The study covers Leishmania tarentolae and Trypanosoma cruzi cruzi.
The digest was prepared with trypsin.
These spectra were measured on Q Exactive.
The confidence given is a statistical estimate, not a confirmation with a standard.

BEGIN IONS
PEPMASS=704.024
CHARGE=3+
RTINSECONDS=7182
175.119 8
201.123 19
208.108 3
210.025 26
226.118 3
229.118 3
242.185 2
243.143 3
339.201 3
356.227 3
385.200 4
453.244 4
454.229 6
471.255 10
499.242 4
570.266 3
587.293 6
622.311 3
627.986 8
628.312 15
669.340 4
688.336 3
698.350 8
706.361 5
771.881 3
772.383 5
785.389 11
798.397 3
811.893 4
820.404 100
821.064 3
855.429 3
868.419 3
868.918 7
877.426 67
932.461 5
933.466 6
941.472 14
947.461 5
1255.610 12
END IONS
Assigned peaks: y1 at 175.119, y4 at 587.293, y5 at 688.336, y6 at 785.389, y7 at 932.461, y10 at 1255.610, y10 2+ at 628.312, y11 2+ at 706.361, y12 2+ at 771.881, y13 2+ at 820.404, y14 2+ at 877.426, y15 2+ at 941.472, y15 3+ at 627.986, b2 at 229.118, b4 at 471.255, y4-NH3 at 570.266, y13-NH3 2+ at 811.893, y14-H2O 2+ at 868.419, y14-NH3 2+ at 868.918, b3-H2O at 339.201, b4-H2O at 453.244, b4-NH3 at 454.229, a2 at 201.123, precursor-NH3 3+ at 698.350, LK internal at 242.185, KN internal at 243.143, LKN internal at 356.227, PMR internal at 385.200, NPMR internal at 499.242, y12 2+ isotope at 772.383, y7 isotope at 933.466
Potential peptides:
  DLKNPMRPPEFPTPWER [99%]
Modifications: none; Monoisotopic mass: 2109.0466 Da; Explained intensity: 87%; Cleavages seen: 11 of 16; Neutral mass: 2109.050 Da